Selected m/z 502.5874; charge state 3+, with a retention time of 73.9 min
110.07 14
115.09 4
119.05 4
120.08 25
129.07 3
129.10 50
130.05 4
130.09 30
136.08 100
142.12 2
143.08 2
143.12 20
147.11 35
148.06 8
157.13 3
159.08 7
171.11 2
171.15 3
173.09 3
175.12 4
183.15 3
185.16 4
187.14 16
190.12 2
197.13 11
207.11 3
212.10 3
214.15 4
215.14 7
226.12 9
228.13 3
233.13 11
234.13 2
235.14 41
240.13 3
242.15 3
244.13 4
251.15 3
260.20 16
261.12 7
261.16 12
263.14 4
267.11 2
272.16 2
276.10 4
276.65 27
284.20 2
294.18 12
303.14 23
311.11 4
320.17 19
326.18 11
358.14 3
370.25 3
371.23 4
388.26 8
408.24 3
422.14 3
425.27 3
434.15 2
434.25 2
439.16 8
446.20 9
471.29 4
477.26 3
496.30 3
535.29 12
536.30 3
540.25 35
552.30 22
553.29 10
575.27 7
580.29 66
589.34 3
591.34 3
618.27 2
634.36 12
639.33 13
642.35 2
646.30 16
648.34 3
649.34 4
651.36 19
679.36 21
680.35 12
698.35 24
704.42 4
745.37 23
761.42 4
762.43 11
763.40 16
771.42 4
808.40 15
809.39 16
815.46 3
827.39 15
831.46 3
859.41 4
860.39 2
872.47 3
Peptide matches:
#1 YRPYVEYM[Oxidation]QIK (secure)
Chemical formula: C70H104N16O19S | Monoisotopic mass: 1504.7384 Da | Mass error: +1.3 ppm | Explained intensity: 48% | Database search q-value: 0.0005 | Organism: Helicobacter pylori
Fragment matches: {"129.10": "y1-H2O", "130.09": "y1-NH3", "136.08": "imm. Y", "147.11": "y1", "260.20": "y2", "303.14": "b2-NH3", "320.17": "b2", "370.25": "y3-H2O", "371.23": "y3-NH3", "388.26": "y3", "439.16": "YM[Oxidation]Q internal", "471.29": "y4-CH4SO", "535.29": "y4", "580.29": "b4", "634.36": "y5-CH4SO", "651.36": "a5", "679.36": "b5", "698.35": "y5", "763.40": "y6-CH4SO", "808.40": "b6", "809.39": "y6-H2O", "827.39": "y6"}

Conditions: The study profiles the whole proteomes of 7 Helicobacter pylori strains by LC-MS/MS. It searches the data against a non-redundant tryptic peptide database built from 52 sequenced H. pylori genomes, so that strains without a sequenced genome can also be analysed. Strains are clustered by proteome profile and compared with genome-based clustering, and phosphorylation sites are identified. The protein sample was treated with trypsin for digestion.